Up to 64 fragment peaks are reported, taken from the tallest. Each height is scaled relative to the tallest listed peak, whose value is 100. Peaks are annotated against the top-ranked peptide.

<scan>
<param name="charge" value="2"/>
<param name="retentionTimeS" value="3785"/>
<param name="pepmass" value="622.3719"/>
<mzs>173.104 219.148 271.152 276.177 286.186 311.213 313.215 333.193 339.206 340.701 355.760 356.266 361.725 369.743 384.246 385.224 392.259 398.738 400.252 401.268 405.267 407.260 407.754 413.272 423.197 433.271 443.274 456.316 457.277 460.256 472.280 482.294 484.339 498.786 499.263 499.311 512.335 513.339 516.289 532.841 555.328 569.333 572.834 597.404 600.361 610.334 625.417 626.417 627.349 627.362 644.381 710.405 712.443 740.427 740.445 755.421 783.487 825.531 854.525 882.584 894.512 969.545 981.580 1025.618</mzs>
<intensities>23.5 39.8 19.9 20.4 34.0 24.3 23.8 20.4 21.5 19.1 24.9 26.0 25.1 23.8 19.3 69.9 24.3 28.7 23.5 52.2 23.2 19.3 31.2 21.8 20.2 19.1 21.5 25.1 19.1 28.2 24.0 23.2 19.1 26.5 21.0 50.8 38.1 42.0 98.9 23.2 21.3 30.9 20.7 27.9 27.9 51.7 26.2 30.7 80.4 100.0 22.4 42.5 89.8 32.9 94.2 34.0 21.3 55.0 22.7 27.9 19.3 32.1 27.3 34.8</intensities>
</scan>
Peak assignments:
361.725 b6-H2O++
385.224 b3
499.263 b4
499.311 y9-H2O++
512.335 internal LRNK
555.328 b10-NH3++
610.334 b5-NH3
627.362 b5
740.445 b6
1025.618 b9
Likeliest peptide: DLRNKILTATV
Est. probability: 98%
Chemical formula: C54H98N16O17 | Calculated mass: 1242.7296 Da | Error: -0.3 ppm | Bonds covered: 5 of 10 | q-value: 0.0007 | Measured neutral mass: 1242.729 Da | Stretches of unproven order: D1-R3, L7-A9, T10-V11

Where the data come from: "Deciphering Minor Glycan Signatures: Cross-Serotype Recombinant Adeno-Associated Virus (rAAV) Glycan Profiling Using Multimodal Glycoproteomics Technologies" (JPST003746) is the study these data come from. Experimental condition: organism: adeno-associated virus (recombinant vector); strain: AAV serotype 5; material: purified recombinant AAV vector preparation. The protein sample was treated with Asp-N for digestion. Spectra from timsTOF fleX MALDI-2.